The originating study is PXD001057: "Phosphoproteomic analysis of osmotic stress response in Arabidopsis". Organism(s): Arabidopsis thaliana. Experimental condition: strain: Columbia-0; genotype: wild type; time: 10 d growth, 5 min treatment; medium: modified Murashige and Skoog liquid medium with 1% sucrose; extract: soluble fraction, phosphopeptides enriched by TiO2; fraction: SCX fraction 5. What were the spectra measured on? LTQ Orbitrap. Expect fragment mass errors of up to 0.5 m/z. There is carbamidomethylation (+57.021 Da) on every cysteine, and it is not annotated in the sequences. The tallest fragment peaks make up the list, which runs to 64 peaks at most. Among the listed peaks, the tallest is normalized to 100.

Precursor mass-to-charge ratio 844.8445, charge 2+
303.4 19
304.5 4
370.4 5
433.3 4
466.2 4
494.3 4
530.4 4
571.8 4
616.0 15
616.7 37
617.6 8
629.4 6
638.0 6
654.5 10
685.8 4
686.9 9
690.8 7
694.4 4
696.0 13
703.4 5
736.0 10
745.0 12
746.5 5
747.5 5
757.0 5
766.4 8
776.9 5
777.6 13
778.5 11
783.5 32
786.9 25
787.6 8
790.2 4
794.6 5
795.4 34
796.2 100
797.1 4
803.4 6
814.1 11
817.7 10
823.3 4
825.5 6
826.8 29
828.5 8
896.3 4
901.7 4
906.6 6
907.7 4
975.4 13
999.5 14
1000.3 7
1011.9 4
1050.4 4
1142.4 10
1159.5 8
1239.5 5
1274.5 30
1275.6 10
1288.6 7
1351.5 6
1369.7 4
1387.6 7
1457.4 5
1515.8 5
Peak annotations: 796.2 parent-H3PO4 2+ | 616.7 y6 | 783.5 y7 | 1274.5 y11 | 303.4 y3 | 999.5 y9 | 975.4 b9-H3PO4 | 777.6 b7 | 696.0 y13-H3PO4 2+ | 745.0 y13 2+ | 1275.6 y11 13C | 1142.4 y10-NH3 | 736.0 y13-H2O 2+ | 1159.5 y10 | 617.6 y6 13C | 766.4 y7-NH3 | 1387.6 y12 | 1288.6 b12-H3PO4 | 638.0 y11 2+ | 906.6 b8 | 1239.5 b11-H2O | 746.5 y14-H3PO4 2+ | 530.4 b5 | 907.7 b8 13C | 694.4 y12 2+ | 901.7 y9-H3PO4
Candidate sequences: {"VTTLDCSES(ph)PSEAGR": "probable, 95%"}
Formula: C63H106N19O31PS
Calculated monoisotopic mass: 1687.6760 Da
Share of listed intensity explained: 56%
Measured neutral mass: 1687.674 Da